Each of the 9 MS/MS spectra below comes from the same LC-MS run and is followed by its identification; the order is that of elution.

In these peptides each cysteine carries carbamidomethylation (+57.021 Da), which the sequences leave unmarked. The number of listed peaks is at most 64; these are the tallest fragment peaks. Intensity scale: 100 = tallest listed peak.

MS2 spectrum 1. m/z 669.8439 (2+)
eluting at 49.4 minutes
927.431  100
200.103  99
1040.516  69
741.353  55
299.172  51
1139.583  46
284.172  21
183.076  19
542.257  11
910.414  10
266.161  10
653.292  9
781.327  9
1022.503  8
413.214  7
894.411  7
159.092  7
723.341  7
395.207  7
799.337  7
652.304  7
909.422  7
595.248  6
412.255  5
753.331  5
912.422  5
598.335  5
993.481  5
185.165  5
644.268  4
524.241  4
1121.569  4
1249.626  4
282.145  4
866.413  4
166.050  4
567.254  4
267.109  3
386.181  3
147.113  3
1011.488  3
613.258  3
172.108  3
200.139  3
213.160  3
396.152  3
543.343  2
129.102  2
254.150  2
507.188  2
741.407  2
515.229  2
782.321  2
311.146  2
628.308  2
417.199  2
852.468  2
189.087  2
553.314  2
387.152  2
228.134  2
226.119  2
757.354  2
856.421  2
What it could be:
#1 AQVLWAQEEHK (99%)
Intensity explained: 87%
Backbone bonds with an ion: 8 of 10
Order not shown by the fragments: A1-Q2, A6-Q7
Fragment ions: y1-H2O = 129.102, y1 = 147.113, imm(W) = 159.092, a2 = 172.108, b2-NH3 = 183.076, internal VL-CO = 185.165, b2 = 200.103, internal QV-CO = 200.139, internal VL = 213.160, internal QV = 228.134, y2-H2O = 266.161, internal EH = 267.109, b3-NH3 = 282.145, y2 = 284.172, b3 = 299.172, internal WAQ = 386.181, internal QEE = 387.152, y3-H2O = 395.207, internal EEH = 396.152, b4 = 412.255, y3 = 413.214, internal WAQE = 515.229, y4-H2O = 524.241, y4 = 542.257, b5 = 598.335, y5-H2O = 652.304, y5-NH3 = 653.292, y6-H2O = 723.341, y6 = 741.353, y7-H2O = 909.422, y7-NH3 = 910.414, y7 = 927.431, y8-H2O = 1022.503, y8 = 1040.516, y9-H2O = 1121.569, y9 = 1139.583, y10-H2O = 1249.626

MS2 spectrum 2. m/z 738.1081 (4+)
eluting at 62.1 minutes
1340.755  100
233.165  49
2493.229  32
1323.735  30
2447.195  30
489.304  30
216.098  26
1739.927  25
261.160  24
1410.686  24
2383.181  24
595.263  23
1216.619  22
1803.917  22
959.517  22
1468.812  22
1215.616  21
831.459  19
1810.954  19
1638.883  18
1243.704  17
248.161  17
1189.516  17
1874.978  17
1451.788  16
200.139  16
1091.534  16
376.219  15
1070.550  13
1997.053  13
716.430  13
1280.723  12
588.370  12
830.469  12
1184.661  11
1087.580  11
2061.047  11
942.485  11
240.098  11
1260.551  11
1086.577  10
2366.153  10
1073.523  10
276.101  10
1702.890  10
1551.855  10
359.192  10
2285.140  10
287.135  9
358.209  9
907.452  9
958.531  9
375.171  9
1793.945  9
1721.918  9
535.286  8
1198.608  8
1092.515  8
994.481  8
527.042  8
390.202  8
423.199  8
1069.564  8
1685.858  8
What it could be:
#1 NLM[Oxidation]QPSSDWATSM[Oxidation]QPPSPPRPSRPPR (90%)
Intensity explained: 37%
Backbone bonds with an ion: 9 of 25
Order not shown by the fragments: N1-M3, P5-D8, S12-M13, P16-R26
Fragment ions: a2 = 200.139, b3 = 375.171, y11 = 1243.704, y12-NH3 = 1323.735, y12 = 1340.755, y13-NH3 = 1451.788, y13 = 1468.812, y14-CH4SO = 1551.855, y15-CH4SO = 1638.883, y15-NH3 = 1685.858, y15 = 1702.890, y16-CH4SO = 1739.927, y16 = 1803.917, y17 = 1874.978, y18-CH4SO = 1997.053, y18 = 2061.047, y22-CH4SO = 2383.181, y22 = 2447.195
Further peaks fit a co-eluting peptide: FLEQQNQVLETK [z=2] - y2 = 248.161, b2 = 261.160, b3 = 390.202, y7 = 831.459, y8 = 959.517, y9 = 1087.580, y10 = 1216.619

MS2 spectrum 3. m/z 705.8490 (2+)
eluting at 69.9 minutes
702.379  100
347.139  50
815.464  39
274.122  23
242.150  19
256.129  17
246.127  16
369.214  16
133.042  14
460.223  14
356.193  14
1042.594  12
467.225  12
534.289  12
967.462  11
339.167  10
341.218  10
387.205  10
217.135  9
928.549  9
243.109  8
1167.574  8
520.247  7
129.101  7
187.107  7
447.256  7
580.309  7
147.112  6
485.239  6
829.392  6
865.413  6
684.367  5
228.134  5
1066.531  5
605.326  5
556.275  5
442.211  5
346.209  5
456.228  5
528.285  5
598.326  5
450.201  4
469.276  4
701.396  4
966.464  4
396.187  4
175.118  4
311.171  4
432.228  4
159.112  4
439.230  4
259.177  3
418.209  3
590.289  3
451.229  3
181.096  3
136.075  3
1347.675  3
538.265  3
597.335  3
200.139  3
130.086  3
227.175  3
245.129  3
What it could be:
#1 FPTVTFANQEEK (90%)
Intensity explained: 7%
Backbone bonds with an ion: 4 of 11
Order not shown by the fragments: F1-P2, T3-V4, F6-E11
Fragment ions: y1-H2O = 129.101, y1-NH3 = 130.086, y1 = 147.112, a2 = 217.135, b2 = 245.129, b5-H2O = 528.285, y7 = 865.413, y8 = 966.464

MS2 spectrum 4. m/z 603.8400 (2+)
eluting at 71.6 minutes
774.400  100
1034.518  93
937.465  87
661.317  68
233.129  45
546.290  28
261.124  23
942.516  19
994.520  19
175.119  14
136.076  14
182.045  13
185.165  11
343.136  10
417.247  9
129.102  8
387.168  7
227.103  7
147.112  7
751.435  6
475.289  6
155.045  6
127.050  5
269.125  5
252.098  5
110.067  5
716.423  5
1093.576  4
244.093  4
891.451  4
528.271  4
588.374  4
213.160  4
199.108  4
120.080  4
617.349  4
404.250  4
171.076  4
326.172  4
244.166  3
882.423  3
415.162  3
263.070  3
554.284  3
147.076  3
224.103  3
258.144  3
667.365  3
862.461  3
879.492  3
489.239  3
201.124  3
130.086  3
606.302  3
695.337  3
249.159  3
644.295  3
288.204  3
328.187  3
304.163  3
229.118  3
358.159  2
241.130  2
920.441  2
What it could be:
#1 LVDQYLAGSLK (90%)
Intensity explained: 13%
Backbone bonds with an ion: 8 of 10
Order not shown by the fragments: G8-L10
Fragment ions: y1-H2O = 129.102, y1-NH3 = 130.086, imm(Y) = 136.076, y1 = 147.112, a2 = 185.165, b2 = 213.160, b3 = 328.187, y4 = 404.250, y5 = 475.289, y6 = 588.374, y7 = 751.435, y8-NH3 = 862.461, y8 = 879.492, y9 = 994.520, y10 = 1093.576

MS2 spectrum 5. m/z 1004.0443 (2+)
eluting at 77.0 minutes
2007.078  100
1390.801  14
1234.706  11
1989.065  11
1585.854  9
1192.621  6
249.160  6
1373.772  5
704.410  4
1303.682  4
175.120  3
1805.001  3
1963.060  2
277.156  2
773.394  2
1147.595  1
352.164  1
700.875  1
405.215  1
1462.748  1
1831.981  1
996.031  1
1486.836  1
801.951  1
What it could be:
#1 YIQPDRPASFKPLATFR (90%)
Intensity explained: 85%
Backbone bonds with an ion: 7 of 16
Order not shown by the fragments: Y1-I2, P4-D5, P7-K11, L13-F16
Fragment ions: y1 = 175.120, a2 = 249.160, b2 = 277.156, b3 = 405.215, b12 2+ = 700.875, y6 = 704.410, b6 = 773.394, y14 2+ = 801.951, y11 = 1234.706, b11 = 1303.682, y12-NH3 = 1373.772, y12 = 1390.801, y14-NH3 = 1585.854, precursor = 2007.078

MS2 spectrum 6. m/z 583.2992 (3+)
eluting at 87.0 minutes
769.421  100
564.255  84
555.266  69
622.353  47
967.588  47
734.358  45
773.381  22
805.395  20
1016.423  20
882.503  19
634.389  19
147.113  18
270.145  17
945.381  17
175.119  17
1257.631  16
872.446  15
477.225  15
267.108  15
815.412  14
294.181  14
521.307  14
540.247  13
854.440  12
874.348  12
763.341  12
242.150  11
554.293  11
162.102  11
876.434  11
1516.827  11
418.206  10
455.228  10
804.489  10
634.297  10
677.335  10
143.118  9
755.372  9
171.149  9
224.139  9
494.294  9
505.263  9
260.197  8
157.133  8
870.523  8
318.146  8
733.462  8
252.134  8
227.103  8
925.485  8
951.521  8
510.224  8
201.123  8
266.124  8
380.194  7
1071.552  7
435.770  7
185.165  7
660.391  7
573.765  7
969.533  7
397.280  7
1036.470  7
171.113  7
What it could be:
#1 QPVFVSDVAAGISAACR (99%)
Intensity explained: 30%
Backbone bonds with an ion: 8 of 16
Order not shown by the fragments: Q1-D7, A14-C16
Fragment ions: y1 = 175.119, internal VAA = 242.150, b4-NH3 = 455.228, y4 = 477.225, b5-NH3 = 554.293, y5 = 564.255, y6 = 677.335, y7 = 734.358, b7-H2O = 755.372, b7 = 773.381, y8 = 805.395, b8-H2O = 854.440, b8 = 872.446, y9 = 876.434, b9-H2O = 925.485, b11 = 1071.552

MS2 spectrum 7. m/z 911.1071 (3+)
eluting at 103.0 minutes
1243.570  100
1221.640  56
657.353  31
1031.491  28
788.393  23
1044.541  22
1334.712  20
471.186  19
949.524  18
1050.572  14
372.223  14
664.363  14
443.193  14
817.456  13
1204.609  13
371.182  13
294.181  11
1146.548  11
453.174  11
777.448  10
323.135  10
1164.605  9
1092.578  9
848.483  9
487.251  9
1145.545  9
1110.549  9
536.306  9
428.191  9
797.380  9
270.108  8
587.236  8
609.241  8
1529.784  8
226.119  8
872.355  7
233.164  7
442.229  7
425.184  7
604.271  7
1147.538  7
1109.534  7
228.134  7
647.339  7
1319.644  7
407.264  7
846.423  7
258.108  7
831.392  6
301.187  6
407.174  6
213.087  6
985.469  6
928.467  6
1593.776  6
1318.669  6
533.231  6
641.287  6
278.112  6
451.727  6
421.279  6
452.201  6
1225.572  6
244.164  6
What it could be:
#1 FAENAAVGAATVESGIPDGWMGLDAGPK (90%)
Intensity explained: 36%
Backbone bonds with an ion: 11 of 27
Order not shown by the fragments: F1-A5, V7-A9, A10-I16, P17-D18, G19-W20, G22-L23, P27-K28
Fragment ions: internal AGP = 226.119, internal AVG = 228.134, y2 = 244.164, internal PDG = 270.108, y3 = 301.187, y4 = 372.223, y5 = 487.251, b5 = 533.231, b6-NH3 = 587.236, b6 = 604.271, y7 = 657.353, y8 = 788.393, b9 = 831.392, b11-H2O = 985.469, y10 = 1031.491, y12-H2O = 1225.572, y12 = 1243.570

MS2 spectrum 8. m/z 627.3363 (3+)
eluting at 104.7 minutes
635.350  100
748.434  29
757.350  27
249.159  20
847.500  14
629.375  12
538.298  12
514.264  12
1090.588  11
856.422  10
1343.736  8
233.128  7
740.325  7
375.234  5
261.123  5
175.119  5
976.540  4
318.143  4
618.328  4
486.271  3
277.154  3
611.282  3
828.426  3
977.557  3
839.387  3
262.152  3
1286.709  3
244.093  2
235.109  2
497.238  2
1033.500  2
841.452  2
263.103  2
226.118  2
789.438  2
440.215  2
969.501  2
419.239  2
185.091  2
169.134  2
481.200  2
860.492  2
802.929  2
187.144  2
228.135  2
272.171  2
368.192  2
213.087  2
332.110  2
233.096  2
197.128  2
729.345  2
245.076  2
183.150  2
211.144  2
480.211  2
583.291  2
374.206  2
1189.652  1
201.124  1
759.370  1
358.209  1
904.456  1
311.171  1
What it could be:
#1 YIPYGPVNEVLPYLSR (99%)
Intensity explained: 71%
Backbone bonds with an ion: 14 of 15
Order not shown by the fragments: Y1-I2
Fragment ions: internal PV-CO = 169.134, y1 = 175.119, internal IP-CO = 183.150, internal PV = 197.128, internal LS = 201.124, internal IP = 211.144, internal PY-CO = 233.128, internal NE = 244.093, a2 = 249.159, internal PY = 261.123, y2 = 262.152, b2 = 277.154, internal PVN = 311.171, internal PYG = 318.143, y3-NH3 = 358.209, internal GPVN = 368.192, b3 = 374.206, y3 = 375.234, internal PVNE = 440.215, internal PYGPV = 514.264, y4 = 538.298, y5-NH3 = 618.328, y5 = 635.350, y6 = 748.434, y7 = 847.500, b8 = 904.456, y8 = 976.540, b9 = 1033.500, y9 = 1090.588, y10 = 1189.652, y11 = 1286.709, y12 = 1343.736

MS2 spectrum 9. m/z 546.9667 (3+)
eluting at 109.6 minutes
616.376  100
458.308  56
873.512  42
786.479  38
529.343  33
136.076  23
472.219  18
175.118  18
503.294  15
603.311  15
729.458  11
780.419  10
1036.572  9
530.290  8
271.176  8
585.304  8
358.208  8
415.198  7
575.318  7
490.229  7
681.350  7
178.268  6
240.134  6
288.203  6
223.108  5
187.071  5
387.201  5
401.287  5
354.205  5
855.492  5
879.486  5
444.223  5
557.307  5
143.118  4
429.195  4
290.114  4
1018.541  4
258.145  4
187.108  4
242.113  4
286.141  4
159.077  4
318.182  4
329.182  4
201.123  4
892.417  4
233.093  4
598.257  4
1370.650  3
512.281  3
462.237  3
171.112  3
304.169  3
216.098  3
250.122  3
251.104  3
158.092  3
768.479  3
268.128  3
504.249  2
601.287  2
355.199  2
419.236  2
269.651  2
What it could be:
#1 EGVFGIYSGLSAGLLR (99%)
Intensity explained: 79%
Backbone bonds with an ion: 13 of 15
Order not shown by the fragments: E1-G2, F4-G5
Fragment ions: imm(Y) = 136.076, internal GI-CO = 143.118, y1-NH3 = 158.092, a2 = 159.077, internal GI = 171.112, y1 = 175.118, b2 = 187.071, internal LS = 201.123, internal SAG = 216.098, internal YS-CO = 223.108, internal YS-H2O = 233.093, internal YS = 251.104, a3 = 258.145, b3-H2O = 268.128, y2-NH3 = 271.176, b3 = 286.141, y2 = 288.203, internal FGI = 318.182, internal GLSA = 329.182, y3 = 401.287, b4-H2O = 415.198, y4 = 458.308, a5 = 462.237, b5-H2O = 472.219, b5 = 490.229, y5 = 529.343, a6 = 575.318, b6-H2O = 585.304, b6 = 603.311, y6 = 616.376, y7 = 729.458, y8-H2O = 768.479, y8 = 786.479, y9-H2O = 855.492, y9 = 873.512, b9-H2O = 892.417, y10 = 1036.572

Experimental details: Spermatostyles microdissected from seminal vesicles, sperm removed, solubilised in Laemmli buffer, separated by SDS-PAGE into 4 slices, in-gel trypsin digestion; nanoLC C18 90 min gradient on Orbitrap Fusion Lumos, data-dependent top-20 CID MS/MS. Recorded for this sample: organism: Cuerna striata; material: spermatostyles (pooled from several males); extract: SDS-PAGE gel slice, in-gel tryptic digest; fraction: gel slice 2. Digest: trypsin. Spectra from Orbitrap Fusion Lumos.